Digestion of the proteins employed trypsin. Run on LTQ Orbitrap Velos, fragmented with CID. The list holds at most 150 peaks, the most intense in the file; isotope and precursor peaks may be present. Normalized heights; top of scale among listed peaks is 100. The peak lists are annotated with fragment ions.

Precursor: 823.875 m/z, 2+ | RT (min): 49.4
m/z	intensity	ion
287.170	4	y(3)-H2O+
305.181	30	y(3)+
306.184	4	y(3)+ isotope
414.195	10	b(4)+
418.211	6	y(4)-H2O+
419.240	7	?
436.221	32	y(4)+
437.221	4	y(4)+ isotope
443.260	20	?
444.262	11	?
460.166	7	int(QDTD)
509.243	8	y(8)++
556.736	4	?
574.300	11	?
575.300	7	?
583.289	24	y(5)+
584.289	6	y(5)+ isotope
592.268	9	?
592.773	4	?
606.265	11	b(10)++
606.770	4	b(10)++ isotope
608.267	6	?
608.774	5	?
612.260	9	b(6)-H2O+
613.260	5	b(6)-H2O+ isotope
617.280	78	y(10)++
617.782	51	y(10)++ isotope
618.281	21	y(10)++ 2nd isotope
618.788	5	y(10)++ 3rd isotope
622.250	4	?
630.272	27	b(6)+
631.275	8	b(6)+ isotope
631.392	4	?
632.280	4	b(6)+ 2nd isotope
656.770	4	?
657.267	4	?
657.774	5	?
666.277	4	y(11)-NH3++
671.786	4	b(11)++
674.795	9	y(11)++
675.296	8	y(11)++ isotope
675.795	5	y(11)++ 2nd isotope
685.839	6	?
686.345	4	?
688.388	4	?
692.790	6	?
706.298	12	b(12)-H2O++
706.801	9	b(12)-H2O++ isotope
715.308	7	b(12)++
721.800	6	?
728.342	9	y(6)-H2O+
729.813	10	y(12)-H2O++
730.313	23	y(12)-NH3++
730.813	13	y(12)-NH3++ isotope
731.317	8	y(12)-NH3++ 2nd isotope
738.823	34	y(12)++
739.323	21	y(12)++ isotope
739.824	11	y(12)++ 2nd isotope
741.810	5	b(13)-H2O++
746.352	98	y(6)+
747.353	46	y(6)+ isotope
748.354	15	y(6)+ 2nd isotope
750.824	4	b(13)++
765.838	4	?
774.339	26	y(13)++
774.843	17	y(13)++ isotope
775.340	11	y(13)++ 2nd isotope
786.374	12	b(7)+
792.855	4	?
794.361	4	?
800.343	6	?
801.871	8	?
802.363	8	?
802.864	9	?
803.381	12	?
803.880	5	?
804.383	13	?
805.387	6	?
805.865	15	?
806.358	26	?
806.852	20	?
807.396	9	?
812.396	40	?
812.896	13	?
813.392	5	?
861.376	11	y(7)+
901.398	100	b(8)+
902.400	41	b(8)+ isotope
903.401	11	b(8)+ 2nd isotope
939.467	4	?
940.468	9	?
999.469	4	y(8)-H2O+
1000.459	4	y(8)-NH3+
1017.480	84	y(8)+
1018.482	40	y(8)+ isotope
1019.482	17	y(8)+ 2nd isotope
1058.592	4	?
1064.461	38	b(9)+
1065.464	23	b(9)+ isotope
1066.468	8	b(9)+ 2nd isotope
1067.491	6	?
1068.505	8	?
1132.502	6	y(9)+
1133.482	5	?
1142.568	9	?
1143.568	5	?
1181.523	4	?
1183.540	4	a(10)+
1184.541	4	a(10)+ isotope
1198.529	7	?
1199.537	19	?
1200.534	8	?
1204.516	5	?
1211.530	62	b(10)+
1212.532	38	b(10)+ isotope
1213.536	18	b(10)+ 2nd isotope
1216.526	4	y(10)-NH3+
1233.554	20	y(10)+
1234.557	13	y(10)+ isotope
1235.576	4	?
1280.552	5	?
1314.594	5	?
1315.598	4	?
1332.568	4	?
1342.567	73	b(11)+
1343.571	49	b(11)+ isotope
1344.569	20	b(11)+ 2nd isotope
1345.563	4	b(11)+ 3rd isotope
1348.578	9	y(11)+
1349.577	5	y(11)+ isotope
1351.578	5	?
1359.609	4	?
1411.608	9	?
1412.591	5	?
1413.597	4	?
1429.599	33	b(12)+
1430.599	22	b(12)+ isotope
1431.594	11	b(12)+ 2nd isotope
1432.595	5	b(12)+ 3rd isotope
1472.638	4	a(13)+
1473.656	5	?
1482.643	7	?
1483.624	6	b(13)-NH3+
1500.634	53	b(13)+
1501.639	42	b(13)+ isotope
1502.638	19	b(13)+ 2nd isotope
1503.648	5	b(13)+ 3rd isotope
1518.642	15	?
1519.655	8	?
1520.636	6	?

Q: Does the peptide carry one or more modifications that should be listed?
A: Modifications to report: none.

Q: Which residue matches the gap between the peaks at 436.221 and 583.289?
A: Here the gap is 147.068, a match for phenylalanine (F) with its residue mass of 147.068.

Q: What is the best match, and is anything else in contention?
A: VAQDTDRDYFMSAK
Chance of being right: 99%

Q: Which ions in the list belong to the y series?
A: y3, y4, y5, y6, y7, y8, y9, y10, y11, y12 and y13.

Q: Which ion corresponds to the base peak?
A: m/z 901.398 is b(8)+: the first 8 residues (VAQDTDRD), charge 1+.